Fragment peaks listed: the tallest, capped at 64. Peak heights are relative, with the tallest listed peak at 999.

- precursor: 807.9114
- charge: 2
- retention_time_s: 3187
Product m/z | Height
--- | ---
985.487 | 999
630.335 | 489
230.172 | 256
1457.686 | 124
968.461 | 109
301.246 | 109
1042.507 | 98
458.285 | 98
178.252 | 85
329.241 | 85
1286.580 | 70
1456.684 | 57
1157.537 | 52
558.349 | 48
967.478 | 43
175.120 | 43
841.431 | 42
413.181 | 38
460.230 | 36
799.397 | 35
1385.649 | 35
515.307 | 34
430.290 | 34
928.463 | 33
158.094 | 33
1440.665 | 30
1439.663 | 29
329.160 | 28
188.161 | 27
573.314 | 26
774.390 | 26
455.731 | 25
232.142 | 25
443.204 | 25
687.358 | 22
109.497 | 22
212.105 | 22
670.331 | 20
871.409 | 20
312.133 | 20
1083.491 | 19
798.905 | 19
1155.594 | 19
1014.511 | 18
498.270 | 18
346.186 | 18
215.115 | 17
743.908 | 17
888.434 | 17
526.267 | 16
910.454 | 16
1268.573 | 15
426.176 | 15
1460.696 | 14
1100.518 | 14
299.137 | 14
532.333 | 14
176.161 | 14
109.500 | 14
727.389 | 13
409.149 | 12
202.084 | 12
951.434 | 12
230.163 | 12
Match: [TMT6plex]-VEGDPNSNINNGR
Reliability: almost certain
Molecular formula: C62[13C]4H108N21[15N]O25
Calculated mass: 1613.7961 Da
Matched intensity: 83%
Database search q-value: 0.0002
Source protein: Molydopterin dinucleotide-binding region (Dhaf_1904, B8FQQ5)
Location: 55-67
Species: Desulfitobacterium hafniense
Marked peaks: {"y1-NH3": 158.094, "y1": 175.120, "int NS": 202.084, "int PN": 212.105, "y2-NH3": 215.115, "cleaved tag": 230.172, "y2": 232.142, "int PNS": 299.137, "a1": 301.246, "y3-NH3": 329.160, "b1": 329.241, "y3": 346.186, "int PNSN": 413.181, "a2": 430.290, "y4-NH3": 443.204, "b2": 458.285, "y4": 460.230, "b3": 515.307, "int PNSNI": 526.267, "y5": 573.314, "b4": 630.335, "y6-NH3": 670.331, "y6": 687.358, "b5": 727.389, "y7": 774.390, "p-H2O^2": 798.905, "p-NH3^2": 799.397, "b6": 841.431, "y8-NH3": 871.409, "y8": 888.434, "b7-H2O": 910.454, "b7": 928.463, "y9-H2O": 967.478, "y9-NH3": 968.461, "y9": 985.487, "a8": 1014.511, "b8": 1042.507, "y10-NH3": 1083.491, "y10": 1100.518, "b9": 1155.594, "y11": 1157.537, "y12-H2O": 1268.573, "y12": 1286.580}

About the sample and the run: The sample originates from Desulfitobacterium hafniense DCB-2. The sample: strain: DCB-2; material: cells; extract: OFF-Gel peptide fraction; fraction: 01. The protease here was trypsin. Note that the data were acquired on Orbitrap Fusion Lumos with HCD fragmentation.